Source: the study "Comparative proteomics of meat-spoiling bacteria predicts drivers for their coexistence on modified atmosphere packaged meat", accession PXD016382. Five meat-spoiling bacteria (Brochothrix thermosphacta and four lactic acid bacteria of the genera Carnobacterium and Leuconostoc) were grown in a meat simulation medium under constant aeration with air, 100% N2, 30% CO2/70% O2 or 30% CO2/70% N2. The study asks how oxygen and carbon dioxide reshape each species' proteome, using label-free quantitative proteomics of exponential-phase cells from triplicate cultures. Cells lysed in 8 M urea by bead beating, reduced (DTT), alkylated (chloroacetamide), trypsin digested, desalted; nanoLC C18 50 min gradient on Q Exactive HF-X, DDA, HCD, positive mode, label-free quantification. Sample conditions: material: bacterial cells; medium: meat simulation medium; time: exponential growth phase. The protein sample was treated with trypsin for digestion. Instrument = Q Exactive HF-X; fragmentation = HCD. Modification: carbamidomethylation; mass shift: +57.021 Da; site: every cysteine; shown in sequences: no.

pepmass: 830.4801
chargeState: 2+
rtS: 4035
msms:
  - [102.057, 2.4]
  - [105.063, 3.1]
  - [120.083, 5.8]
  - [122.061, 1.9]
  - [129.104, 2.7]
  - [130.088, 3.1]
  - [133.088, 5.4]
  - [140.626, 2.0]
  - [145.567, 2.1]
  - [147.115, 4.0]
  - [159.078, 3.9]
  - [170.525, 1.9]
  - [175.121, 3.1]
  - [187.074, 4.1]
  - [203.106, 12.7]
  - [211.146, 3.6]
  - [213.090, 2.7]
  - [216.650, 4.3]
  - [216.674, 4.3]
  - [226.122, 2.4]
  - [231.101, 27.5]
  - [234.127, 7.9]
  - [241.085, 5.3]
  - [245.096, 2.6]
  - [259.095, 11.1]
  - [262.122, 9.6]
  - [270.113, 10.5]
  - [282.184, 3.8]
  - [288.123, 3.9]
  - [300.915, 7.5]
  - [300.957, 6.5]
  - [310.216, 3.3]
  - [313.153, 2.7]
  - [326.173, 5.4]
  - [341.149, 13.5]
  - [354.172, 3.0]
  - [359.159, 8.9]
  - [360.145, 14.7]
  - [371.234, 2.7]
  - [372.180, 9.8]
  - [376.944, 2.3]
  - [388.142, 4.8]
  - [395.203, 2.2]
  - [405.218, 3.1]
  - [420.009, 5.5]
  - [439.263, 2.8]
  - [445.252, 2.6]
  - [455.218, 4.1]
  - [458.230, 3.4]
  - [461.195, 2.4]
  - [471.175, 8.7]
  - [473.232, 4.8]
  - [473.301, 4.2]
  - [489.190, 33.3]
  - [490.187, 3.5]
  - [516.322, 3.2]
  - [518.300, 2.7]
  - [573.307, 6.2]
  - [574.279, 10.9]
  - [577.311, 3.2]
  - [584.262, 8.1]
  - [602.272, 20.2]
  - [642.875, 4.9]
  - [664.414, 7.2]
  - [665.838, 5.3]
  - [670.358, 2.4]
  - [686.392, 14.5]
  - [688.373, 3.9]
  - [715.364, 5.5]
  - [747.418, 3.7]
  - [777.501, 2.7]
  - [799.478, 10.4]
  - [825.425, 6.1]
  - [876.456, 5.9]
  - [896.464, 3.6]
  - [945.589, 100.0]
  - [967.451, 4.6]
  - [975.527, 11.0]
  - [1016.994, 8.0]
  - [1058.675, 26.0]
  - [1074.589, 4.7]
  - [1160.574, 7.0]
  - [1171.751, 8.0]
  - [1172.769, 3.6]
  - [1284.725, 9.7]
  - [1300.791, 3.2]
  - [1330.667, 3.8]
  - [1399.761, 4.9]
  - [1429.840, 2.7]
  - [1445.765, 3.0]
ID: TEEEIIPAIYQLLK, probability 99%
Precursor error: +19.6 ppm
Intensity explained: 57%
Source protein: Diacylglycerol glucosyltransferase (CKN69_12855, A0A5F0MDF2)
Location: 326-339
Protein's organism: Carnobacterium divergens
Neutral mass: 1658.946 Da
Labelled peaks:
147.115 y1 +K
664.414 y5
777.501 y6 +I
945.589 y8 +PA
473.301 y8²⁺
1058.675 y9 +I
1171.751 y10 +I
1300.791 y11 +E
1429.840 y12 +E
231.101 b2 +TE
360.145 b3 +E
489.190 b4 +E
602.272 b5 +I
715.364 b6 +I
129.104 y1-H2O
130.088 y1-NH3
213.090 b2-H2O
471.175 b4-H2O
584.262 b5-H2O
203.106 a2
461.195 a4
574.279 a5
211.146 int(IP)
241.085 int(EE-H2O)
259.095 int(EE)
282.184 int(IPA)
354.172 int(EEI-H2O)
372.180 int(EEI)
388.142 int(EEE)
405.218 int(IYQ)
445.252 int(PAIY)
686.392 int(PAIYQL)
102.057 immonium E
Likely co-fragmented peptide: NFDPLVVEGLVEAMK (2+, m/z 830.94): b2 262.122, y5 577.311, y7 747.418, y8 876.456, y9 975.527, y13 1399.761